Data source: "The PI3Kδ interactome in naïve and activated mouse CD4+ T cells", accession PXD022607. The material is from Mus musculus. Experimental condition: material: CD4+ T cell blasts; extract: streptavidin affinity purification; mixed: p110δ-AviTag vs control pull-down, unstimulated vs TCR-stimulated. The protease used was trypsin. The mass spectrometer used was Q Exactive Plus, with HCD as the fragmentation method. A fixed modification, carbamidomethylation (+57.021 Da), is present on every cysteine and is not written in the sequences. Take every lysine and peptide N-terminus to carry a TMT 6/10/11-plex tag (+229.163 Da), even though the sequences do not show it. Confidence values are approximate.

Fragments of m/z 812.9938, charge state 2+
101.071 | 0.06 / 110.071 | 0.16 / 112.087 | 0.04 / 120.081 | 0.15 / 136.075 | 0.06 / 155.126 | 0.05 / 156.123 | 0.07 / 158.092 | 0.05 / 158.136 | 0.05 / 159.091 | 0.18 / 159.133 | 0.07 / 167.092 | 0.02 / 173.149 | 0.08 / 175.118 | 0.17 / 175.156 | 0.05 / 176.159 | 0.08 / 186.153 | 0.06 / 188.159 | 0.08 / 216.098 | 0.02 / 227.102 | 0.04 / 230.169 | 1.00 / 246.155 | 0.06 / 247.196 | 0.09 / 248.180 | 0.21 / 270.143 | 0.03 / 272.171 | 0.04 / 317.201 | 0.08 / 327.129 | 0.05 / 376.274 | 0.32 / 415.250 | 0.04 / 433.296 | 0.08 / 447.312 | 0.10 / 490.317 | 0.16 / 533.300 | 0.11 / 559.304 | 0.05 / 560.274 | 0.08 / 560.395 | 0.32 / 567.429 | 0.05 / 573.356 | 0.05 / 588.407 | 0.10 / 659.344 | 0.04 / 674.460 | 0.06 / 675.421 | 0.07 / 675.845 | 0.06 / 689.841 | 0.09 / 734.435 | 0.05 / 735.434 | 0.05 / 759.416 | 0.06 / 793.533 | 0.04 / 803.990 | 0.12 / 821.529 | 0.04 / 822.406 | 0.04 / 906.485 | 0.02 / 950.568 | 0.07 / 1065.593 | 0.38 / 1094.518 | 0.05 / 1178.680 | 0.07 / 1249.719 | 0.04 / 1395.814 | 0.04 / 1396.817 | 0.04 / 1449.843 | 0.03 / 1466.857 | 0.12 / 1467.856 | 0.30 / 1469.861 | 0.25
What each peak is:
376.274  y1
447.312  y2
560.395  y3
675.421  y4
317.201  b1
674.460  b2
821.529  b3
950.568  b4
1065.593  b5
533.300  b5++
1178.680  b6
1249.719  b7
793.533  a3
803.990  prec-H2O++
120.081  immonium F
230.169  tag ion
Peptide: SKFEDLAK
Probability: 0.99
Error: -4.5 ppm | Matched intensity: 44% | Backbone bonds with an ion: 7 of 7 | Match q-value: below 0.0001 | Protein: High mobility group protein B2 (Hmgb2, P30681) | Position in protein: 58-65 | Organism: Mus musculus